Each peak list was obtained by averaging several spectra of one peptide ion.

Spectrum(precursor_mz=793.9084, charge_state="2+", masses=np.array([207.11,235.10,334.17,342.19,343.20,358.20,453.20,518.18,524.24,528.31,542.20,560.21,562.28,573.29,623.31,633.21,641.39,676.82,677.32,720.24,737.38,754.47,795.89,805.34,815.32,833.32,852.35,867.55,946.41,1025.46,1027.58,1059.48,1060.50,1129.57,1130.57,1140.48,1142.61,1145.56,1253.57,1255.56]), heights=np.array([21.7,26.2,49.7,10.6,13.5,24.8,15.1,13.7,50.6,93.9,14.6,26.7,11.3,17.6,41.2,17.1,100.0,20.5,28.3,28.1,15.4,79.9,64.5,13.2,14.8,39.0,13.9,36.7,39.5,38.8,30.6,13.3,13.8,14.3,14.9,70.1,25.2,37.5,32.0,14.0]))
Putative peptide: ISDEDC(+57.02)LLLGLNPK
Confidence in the match: very strong, 99%
Modified residues: carbamidomethylation on C6 | Backbone bonds with an ion: 7 of 13
Assigned peaks: 641.39 = y6; 528.31 = y5; 754.47 = y7; 946.41 = b8; 833.32 = b7; 867.55 = y8; 1027.58 = y9; 720.24 = b6; 560.21 = b5; 1142.61 = y10; 358.20 = y3; 815.32 = b7-18; 542.20 = b5-18; 1060.50 = b9+i; 518.18 = internal EDC(+57.02)L; 1059.48 = b9

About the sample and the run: The biological source of the sample is Zea mays. Fragmentation was carried out by CID.